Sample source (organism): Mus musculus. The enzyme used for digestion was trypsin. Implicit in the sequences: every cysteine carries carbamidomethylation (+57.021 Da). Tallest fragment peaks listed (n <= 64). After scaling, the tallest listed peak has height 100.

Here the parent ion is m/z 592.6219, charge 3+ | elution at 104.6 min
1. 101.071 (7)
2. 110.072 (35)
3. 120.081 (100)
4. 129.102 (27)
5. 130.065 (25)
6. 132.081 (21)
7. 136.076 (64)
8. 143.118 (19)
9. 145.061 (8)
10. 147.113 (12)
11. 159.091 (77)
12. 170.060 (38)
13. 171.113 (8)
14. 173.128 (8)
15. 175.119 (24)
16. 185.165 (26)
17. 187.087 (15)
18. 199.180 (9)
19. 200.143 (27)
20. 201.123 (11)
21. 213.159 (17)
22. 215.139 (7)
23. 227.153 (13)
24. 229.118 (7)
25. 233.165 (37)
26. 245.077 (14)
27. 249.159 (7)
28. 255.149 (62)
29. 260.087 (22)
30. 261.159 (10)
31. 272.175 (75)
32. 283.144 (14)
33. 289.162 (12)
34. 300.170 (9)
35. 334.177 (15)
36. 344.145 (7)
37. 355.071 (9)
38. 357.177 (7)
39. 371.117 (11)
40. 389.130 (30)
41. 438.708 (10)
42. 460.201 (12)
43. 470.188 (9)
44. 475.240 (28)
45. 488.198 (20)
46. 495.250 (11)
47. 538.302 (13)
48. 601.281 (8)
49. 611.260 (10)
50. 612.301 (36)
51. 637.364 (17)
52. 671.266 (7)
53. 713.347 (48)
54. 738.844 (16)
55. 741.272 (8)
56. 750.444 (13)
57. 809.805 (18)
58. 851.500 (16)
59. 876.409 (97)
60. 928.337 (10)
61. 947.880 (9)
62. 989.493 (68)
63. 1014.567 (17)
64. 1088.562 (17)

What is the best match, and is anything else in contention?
{"WLSGDEVIYTHWNR": "confident"}

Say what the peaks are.
immonium H at 110.072 | immonium Y at 136.076 | internal SG at 145.061 | immonium W at 159.091 | internal LS-CO at 173.128 | y1 at 175.119 | internal VI-CO at 185.165 | internal LS at 201.123 | internal VI at 213.159 | internal EV at 229.118 | internal DE at 245.077 | internal SGD at 260.087 | a2 at 272.175 | y2 at 289.162 | b2 at 300.170 | internal DEV at 344.145 | y5++ at 357.177 | internal SGDE at 389.130 | y6++ at 438.708 | y3 at 475.240 | y7++ at 495.250 | y4 at 612.301 | y5 at 713.347 | y12++ at 738.844 | y6 at 876.409 | y7 at 989.493 | y8 at 1088.562

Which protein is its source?
C-type mannose receptor 2 (Mrc2, Q64449), residues 594 to 607.

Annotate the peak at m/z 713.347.
Assignment for m/z 713.347: y5, i.e. the last 5 residues (THWNR), charge 1+.